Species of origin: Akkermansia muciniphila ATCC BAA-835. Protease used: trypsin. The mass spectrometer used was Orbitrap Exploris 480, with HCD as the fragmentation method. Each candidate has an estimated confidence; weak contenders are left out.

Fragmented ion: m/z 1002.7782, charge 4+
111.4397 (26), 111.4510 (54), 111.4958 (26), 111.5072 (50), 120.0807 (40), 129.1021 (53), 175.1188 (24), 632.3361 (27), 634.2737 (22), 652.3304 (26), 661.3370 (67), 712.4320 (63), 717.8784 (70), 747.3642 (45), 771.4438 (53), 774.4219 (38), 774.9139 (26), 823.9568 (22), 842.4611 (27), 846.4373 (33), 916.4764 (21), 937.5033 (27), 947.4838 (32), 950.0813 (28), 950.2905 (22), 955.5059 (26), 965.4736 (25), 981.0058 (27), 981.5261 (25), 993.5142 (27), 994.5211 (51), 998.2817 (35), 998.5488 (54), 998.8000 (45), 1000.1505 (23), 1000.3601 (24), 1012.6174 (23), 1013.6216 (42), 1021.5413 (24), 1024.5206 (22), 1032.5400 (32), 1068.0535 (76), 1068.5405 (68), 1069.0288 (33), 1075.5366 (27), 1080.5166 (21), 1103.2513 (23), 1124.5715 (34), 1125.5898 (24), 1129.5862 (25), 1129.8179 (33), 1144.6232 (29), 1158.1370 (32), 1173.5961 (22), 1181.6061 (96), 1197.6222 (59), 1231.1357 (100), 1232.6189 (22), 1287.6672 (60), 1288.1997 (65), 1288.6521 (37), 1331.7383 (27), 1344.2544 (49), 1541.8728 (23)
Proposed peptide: GFNNTRFQDKILIVNLSQLERVFEAGATVDENTLR (90%)
Modifications: none | Chemical formula: C176H283N51O56 | Theoretical neutral mass: 4007.0865 Da | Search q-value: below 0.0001 | Protein: Large ribosomal subunit protein uL15 (rplO, B2UQM8) | Residues: 66-100 | Neutral mass: 4007.084 Da
Annotated peaks:
1231.1357 y_22^2+
1181.6061 y_21^2+
1068.0535 y_19^2+
717.8784 b_12^2+
661.3370 b_11^2+
1287.6672 y_23^2+
747.3642 y_6
120.0807 imm. F
774.4219 b_13^2+
998.2817 prec-H2O^4+
1124.5715 y_20^2+
846.4373 y_7
947.4838 y_8
632.3361 y_5
1075.5366 y_10
652.3304 b_11-H2O^2+
965.4736 b_8
175.1188 y_1
1024.5206 y_18^2+
823.9568 b_14^2+